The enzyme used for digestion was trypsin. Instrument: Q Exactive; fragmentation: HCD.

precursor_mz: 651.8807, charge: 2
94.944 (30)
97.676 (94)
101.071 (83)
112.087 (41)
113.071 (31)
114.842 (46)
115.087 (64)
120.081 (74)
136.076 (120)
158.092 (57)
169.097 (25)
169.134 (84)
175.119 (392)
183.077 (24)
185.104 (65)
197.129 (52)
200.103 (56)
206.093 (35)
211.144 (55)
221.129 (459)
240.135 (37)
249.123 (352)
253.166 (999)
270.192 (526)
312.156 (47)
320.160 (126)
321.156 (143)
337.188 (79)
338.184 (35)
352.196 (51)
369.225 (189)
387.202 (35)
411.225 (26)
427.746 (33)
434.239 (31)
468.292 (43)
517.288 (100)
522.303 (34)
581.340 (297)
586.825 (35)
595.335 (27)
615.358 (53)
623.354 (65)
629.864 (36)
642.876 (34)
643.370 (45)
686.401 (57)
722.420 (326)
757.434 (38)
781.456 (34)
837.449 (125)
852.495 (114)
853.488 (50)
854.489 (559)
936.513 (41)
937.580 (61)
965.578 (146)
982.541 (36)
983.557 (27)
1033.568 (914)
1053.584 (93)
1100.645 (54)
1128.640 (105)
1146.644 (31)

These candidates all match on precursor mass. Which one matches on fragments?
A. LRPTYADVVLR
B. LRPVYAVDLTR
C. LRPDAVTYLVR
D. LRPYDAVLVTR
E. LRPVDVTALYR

Selected: E, LRPVDVTALYR. Ion matches (b and y): 8 for A, 8 for B, 7 for C, 7 for D and 16 for E.

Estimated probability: 0.99
Explained peaks: b2-NH3 = 253.166 | y9 = 1033.568 | b2 = 270.192 | y1 = 175.119 | y6 = 722.420 | b5 = 581.340 | b9 = 965.578 | y2-NH3 = 321.156 | y7 = 837.449 | immonium Y = 136.076 | b8 = 852.495 | b10 = 1128.640 | y9++ = 517.288 | internal PV-CO = 169.134 | y5 = 623.354 | a9 = 937.580 | y1-NH3 = 158.092 | a10 = 1100.645 | internal PV = 197.129 | internal PVD = 312.156 | parent-NH3++ = 643.370 | y8 = 936.513 | immonium R-NH3 = 112.087 | y2 = 338.184 | y10-NH3++ = 586.825 | b7 = 781.456 | parent-H2O++ = 642.876 | y4 = 522.303 | y3-NH3 = 434.239 | y10++ = 595.335 | internal PVDV = 411.225
Likely co-fragmented peptide: TFAQPAAFVPPR, 2+, precursor 651.35. Ions: b2 = 249.123 | b3 = 320.160 | y3 = 369.225 | y4 = 468.292 | y5 = 615.358 | y6 = 686.401 | y7 = 757.434 | y8 = 854.489 | y9 = 982.541 | y10 = 1053.584